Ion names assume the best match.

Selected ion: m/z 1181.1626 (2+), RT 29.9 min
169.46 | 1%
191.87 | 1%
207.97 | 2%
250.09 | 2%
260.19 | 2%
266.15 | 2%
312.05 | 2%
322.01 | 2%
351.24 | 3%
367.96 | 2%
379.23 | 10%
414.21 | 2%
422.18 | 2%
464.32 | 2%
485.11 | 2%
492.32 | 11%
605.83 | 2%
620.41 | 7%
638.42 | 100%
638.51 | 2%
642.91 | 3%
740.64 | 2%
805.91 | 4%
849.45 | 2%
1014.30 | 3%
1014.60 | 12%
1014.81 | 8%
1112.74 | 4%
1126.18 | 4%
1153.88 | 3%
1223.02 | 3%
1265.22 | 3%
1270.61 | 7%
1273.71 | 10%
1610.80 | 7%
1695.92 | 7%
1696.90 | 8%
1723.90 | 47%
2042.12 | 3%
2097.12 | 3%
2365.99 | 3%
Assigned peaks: y2 +IK = 260.19; y6 = 638.42; b3 +(fo)-RQT = 414.21; b12 = 1270.61; b15 +LNL = 1610.80; b15²⁺ = 805.91; b16 +I = 1723.90; int. PPA = 266.15; int. IPPA = 379.23; int. PPALI = 492.32
Shortlist:
* (fo)-RQTPTTQAGSVDLNLIPPALIK, 35%
Observed mass: 2360.311 Da

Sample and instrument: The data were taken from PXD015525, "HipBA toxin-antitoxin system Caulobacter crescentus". organism=Caulobacter vibrioides NA1000. Protease: trypsin. The instrument was Q Exactive, and the fragmentation method was HCD.